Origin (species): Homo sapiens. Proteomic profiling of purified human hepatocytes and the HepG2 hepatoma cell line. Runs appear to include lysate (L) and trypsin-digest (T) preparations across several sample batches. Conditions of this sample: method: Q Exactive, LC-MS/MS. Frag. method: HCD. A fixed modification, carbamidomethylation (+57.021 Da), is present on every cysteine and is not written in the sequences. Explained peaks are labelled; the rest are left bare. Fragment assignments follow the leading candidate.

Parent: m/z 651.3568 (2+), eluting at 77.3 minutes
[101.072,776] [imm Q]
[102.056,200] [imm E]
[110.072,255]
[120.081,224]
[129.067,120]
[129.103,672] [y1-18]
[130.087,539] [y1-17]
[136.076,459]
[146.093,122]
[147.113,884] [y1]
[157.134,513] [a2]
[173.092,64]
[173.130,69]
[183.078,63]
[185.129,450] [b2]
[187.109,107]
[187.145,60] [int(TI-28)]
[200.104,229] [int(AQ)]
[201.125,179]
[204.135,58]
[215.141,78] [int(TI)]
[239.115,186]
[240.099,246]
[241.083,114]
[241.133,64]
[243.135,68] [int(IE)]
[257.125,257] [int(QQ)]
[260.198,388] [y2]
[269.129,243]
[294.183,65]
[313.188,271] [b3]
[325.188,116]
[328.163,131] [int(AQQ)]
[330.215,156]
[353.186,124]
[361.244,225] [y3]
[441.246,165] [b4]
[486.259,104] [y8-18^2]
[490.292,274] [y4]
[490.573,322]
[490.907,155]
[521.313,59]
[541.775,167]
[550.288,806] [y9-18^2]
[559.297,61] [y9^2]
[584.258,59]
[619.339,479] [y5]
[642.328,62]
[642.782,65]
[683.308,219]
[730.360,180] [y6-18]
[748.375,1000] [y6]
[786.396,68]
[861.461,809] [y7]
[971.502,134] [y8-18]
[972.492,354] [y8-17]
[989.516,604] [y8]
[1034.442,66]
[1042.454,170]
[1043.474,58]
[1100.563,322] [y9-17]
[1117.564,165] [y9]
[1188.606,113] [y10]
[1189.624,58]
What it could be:
1. LAQQIEEETIK (99%)
Modified residues: none | Chemical formula: C56H96N14O21 | Precursor error: +8.9 ppm | Matched intensity: 71% | Cleavages seen: 10 of 10 | Source protein: Probable ATP-dependent RNA helicase DDX23 (DDX23, Q9BUQ8) | Residues: 480-490 | Species: Homo sapiens | Observed mass: 1300.699 Da | Residues whose order the peaks leave open: none